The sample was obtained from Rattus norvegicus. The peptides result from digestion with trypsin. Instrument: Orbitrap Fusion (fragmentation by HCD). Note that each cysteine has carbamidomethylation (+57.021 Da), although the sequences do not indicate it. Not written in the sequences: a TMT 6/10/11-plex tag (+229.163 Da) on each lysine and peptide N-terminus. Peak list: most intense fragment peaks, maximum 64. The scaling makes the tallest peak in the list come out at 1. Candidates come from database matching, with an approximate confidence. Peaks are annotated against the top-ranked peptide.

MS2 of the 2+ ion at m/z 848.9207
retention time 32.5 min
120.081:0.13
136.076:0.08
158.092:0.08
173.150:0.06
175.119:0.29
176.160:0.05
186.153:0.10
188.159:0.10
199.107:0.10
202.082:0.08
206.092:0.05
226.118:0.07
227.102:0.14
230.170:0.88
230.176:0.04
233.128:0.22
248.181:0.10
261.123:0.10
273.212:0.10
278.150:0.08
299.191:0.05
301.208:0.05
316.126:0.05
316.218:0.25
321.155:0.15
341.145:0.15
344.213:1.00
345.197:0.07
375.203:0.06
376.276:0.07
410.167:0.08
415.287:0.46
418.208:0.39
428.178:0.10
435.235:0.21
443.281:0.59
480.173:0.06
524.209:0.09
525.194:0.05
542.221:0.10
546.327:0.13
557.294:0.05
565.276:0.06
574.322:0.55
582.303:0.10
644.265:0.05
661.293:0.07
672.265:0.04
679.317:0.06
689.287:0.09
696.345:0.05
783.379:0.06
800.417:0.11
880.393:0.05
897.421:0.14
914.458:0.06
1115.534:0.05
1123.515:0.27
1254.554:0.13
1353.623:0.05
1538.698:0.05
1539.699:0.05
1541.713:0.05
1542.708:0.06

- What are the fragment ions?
  y1+ +R 175.119
y3+ +PY 435.235
y4+ +F 582.303
y5+ +N 696.345
y6+ +S 783.379
y7+ +N 897.421
y9+ +PE 1123.515
y10+ +M 1254.554
y11+ +V 1353.623
b1+ +N 344.213
b2+ +V 443.281
b3+ +M 574.322
b5+ +PE 800.417
b6+ +N 914.458
b8+ +SN 1115.534
y1-NH3+ 158.092
y2-NH3+ 321.155
y3-NH3+ 418.208
y4-NH3+ 565.276
y5-NH3+ 679.317
y7-NH3+ 880.393
b3-NH3+ 557.294
a1+ 316.218
a2+ 415.287
a3+ 546.327
internal-PE-CO 199.107
internal-NS 202.082
internal-PE 227.102
internal-PY-CO 233.128
internal-PY 261.123
internal-NSN 316.126
internal-PEN 341.145
internal-PENS 428.178
internal-PENSN 542.221
internal-PENSNF 689.287
imm(F) 120.081
imm(Y) 136.076
cleaved tag 230.170

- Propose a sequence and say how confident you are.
  1) NVMPENSNFPYR [very strong, 99%]